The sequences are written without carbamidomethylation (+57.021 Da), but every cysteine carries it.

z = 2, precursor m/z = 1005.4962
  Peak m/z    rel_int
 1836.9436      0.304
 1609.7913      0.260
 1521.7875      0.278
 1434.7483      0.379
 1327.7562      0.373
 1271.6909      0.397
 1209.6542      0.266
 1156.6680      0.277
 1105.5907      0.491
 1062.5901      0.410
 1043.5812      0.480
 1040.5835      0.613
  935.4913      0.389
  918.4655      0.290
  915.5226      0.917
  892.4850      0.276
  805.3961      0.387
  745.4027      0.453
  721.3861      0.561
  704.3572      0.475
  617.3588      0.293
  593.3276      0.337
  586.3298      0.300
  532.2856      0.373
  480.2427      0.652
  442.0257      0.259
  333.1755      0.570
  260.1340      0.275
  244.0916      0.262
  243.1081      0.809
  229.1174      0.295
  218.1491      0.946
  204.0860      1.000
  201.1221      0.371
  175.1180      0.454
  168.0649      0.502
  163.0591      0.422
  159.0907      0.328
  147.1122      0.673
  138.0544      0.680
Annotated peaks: 175.1180 -> y1, 617.3588 -> y5, 915.5226 -> y8, 1043.5812 -> y9, 1156.6680 -> y10, 1271.6909 -> y11, 1434.7483 -> y12, 1521.7875 -> y13, 244.0916 -> b3
Match: GGETGSSYDLQGIQTELVR - high, 99%
Monoisotopic mass: 2008.9702 Da; Mass error: +3.8 ppm; Explained intensity: 21%; Backbone bonds with an ion: 9 of 18; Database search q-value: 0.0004; From protein: Uncharacterized protein (A0A671XHH6); Organism: Sparus aurata

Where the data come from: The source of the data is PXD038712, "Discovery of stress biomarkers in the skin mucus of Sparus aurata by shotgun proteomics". The analysed material came from Sparus aurata. The sample: material: skin mucus; treatment: hypoxia. Digestion of the proteins employed trypsin. Instrument for these spectra: Q Exactive.